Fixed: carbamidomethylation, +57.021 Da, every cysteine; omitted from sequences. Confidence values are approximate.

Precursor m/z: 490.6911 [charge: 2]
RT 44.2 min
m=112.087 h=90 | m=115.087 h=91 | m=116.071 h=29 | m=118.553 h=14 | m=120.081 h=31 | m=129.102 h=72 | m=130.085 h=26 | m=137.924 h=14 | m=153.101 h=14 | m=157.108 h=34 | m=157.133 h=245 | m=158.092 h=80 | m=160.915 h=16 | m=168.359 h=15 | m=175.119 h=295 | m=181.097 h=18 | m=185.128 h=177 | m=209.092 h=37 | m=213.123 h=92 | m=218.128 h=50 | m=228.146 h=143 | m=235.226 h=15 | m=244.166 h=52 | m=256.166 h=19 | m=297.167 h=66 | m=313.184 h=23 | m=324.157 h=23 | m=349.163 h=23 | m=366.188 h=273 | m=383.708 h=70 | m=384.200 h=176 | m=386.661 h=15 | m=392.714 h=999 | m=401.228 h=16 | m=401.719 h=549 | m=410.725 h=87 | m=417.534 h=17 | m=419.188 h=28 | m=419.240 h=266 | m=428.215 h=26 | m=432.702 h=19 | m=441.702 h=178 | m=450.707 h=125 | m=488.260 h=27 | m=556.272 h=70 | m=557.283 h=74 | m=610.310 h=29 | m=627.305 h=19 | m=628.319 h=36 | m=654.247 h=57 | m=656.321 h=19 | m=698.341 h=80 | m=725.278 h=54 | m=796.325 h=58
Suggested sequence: RAS[Phospho]S[Phospho]PFR
Est. probability: 98%
Modified residues: phosphorylation on S3 and phosphorylation on S4; Molecular formula: C35H59N13O16P2; Matched intensity: 24%; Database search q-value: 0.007; Species: Homo sapiens; Measured neutral mass: 979.368 Da; Residues whose order the peaks leave open: R1-A2, P5-F6
Assignments:
| m/z | ion |
|---|---|
| 175.119 | y1 |
| 419.240 | y3 |
| 228.146 | b2 |
| 157.108 | y1-H2O |
| 158.092 | y1-NH3 |
| 401.228 | y3-H2O |
| 488.260 | y4-H3PO4 |
| 297.167 | b3-H3PO4 |
| 441.702 | precursor-H3PO4 2+ |
| 112.087 | immonium R-NH3 |
| 120.081 | immonium F |

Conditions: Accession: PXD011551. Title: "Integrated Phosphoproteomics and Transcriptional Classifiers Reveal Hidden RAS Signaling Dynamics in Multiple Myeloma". Sample organism: Homo sapiens. Sample conditions: health: multiple myeloma; strain: AMO-1; extract: phosphopeptide enrichment (Fe3+-IMAC). The digest was prepared with trypsin. Acquisition details: instrument Q Exactive Plus, fragmentation HCD.